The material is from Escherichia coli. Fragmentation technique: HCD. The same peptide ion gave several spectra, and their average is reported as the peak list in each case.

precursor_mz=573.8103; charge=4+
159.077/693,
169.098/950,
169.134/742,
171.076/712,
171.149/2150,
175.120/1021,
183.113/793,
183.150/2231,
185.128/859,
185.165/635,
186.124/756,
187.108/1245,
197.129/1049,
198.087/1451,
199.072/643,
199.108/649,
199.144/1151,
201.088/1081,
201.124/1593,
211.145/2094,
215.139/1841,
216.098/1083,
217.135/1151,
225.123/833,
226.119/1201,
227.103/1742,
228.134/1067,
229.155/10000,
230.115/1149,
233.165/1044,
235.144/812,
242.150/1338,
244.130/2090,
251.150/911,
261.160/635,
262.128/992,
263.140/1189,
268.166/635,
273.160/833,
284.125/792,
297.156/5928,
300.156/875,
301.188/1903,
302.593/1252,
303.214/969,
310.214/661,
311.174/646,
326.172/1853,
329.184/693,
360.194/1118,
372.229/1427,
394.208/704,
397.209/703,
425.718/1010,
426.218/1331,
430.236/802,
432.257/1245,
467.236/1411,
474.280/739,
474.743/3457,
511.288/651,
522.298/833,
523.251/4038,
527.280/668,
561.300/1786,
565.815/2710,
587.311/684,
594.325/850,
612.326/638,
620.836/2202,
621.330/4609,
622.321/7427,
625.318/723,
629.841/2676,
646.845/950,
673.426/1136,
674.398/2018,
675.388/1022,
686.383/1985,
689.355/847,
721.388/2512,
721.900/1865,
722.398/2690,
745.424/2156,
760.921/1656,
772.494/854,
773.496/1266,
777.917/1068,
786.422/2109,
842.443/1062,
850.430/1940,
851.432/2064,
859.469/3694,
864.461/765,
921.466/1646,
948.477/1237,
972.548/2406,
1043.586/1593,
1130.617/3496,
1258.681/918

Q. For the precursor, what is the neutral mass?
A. 2291.212 Da, which is the difference m/z − 1.00728 multiplied by 4.

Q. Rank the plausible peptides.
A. PAQPEVVEALQSALNALEERK, almost certain

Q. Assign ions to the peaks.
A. 159.077: internal SA, 169.098: b2, 171.149: internal VV-CO, 185.128: internal AL, 198.087: internal QS-H2O, 199.108: internal PE-CO, 199.144: internal VV, 201.088: internal EA, 216.098: internal QS, 226.119: internal QP, 227.103: internal PE, 228.134: internal LN, 242.150: internal LQ, 297.156: b3, 300.156: internal VEA, 303.214: y2, 326.172: internal PEV, 329.184: y5-NH3^2, 394.208: b4, 430.236: y7^2, 432.257: y3, 522.298: y9^2, 523.251: b5, 561.300: y4, 565.815: y10^2, 594.325: a6, 620.836: y11-H2O^2, 621.330: y11-NH3^2, 622.321: b6, 625.318: internal PEVVEA, 629.841: y11^2, 686.383: y12^2, 721.388: b7, 721.900: y13^2, 722.398: y13^2+i, 745.424: y6, 777.917: y14-NH3^2, 786.422: y14^2, 842.443: y7-NH3, 850.430: b8, 851.432: b8+i, 859.469: y7, 921.466: b9, 972.548: y8, 1043.586: y9, 1130.617: y10, 1258.681: y11

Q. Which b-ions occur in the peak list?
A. b2, b3, b4, b5, b6, b7, b8 and b9.